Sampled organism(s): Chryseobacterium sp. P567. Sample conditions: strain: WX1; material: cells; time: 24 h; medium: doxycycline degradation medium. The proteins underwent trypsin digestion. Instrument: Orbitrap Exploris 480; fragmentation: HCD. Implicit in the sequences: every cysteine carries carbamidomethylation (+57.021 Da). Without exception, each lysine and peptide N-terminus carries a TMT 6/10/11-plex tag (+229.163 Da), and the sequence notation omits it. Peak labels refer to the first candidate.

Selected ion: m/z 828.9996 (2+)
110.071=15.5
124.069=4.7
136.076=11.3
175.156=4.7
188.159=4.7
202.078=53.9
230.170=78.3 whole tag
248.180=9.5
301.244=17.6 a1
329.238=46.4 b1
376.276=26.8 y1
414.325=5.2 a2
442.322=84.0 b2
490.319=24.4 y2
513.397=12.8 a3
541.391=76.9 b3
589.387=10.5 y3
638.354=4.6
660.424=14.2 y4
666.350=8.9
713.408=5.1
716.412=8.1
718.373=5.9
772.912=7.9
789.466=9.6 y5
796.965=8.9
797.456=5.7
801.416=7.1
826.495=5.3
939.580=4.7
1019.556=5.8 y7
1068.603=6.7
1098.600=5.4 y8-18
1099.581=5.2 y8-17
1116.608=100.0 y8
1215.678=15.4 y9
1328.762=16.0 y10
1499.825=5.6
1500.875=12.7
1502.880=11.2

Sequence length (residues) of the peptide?
The peptide is 11 residues long.

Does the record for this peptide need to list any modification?
Yes. To report: deamidation on Q6.

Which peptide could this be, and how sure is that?
VLVPTQ[+0.9840]EAVNK
Estimated confidence: confident, 98%

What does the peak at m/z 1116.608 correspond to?
m/z 1116.608 represents y8, namely the last 8 residues (PTQEAVNK), charge 1+.

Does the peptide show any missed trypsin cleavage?
It has none.